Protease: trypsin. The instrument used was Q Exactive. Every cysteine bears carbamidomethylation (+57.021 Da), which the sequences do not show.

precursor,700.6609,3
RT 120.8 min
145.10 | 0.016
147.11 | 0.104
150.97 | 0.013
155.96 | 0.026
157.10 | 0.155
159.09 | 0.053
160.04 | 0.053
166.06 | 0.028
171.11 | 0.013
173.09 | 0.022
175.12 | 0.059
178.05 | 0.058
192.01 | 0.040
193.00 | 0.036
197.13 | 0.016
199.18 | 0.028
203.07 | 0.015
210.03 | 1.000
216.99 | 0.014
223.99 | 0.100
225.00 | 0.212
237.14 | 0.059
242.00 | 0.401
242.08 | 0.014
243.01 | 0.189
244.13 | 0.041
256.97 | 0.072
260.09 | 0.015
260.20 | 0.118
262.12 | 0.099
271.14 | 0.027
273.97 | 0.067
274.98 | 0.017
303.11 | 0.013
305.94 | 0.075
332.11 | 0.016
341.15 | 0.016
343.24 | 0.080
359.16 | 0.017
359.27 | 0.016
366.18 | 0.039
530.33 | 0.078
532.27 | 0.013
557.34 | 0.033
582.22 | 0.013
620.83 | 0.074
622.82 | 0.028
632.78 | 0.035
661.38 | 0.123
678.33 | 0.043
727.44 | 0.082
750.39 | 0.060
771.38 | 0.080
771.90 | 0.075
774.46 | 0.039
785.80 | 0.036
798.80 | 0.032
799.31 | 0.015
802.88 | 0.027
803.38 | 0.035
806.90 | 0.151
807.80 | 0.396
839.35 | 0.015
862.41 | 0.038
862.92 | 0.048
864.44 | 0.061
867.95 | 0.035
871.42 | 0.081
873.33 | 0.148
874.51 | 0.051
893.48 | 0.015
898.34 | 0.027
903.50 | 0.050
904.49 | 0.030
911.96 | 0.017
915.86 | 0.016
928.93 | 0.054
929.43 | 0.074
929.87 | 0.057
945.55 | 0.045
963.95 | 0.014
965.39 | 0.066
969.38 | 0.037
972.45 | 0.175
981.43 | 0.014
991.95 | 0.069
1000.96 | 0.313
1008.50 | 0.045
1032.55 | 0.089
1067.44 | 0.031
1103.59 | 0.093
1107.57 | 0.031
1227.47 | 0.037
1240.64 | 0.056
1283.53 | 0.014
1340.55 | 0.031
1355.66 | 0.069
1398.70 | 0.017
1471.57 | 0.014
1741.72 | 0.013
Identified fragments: 1000.96 -> y18(2+); 972.45 -> y17(2+); 157.10 -> b2; 806.90 -> y14(2+); 661.38 -> y6; 260.20 -> y2; 147.11 -> y1; 1103.59 -> y10; 1032.55 -> y9; 871.42 -> y15(2+); 771.38 -> y13(2+); 530.33 -> y5; 929.43 -> y16(2+) iso1; 620.83 -> y11(2+); 991.95 -> y18-H2O(2+); 1355.66 -> y12; 1240.64 -> y11; 928.93 -> y16(2+); 159.09 -> imm W; 903.50 -> y8; 678.33 -> y12(2+); 244.13 -> b3; 774.46 -> y7; 862.41 -> y15-H2O(2+); 271.14 -> internal GNV; 359.16 -> b4; 332.11 -> internal SDE; 341.15 -> b4-H2O; 359.27 -> y3; 260.09 -> internal GSD; 242.08 -> internal GSD-H2O; 1741.72 -> b16; 303.11 -> internal MGN
Peptide matches:
1. VGSDEAWDHAEEIMGNVLK - 0.99
Precursor mass error: -1.0 ppm | Bond coverage: 17 of 18 | Order not fixed by the main ion series: G15-N16
Probable second peptide in the scan: FNIIDTPGHVDFTIEVER/3 at m/z 701.36, with 175.12 -> y1; 262.12 -> b2; 532.27 -> y4; 893.48 -> y7; 1008.50 -> y8; 1107.57 -> y9; 1398.70 -> y12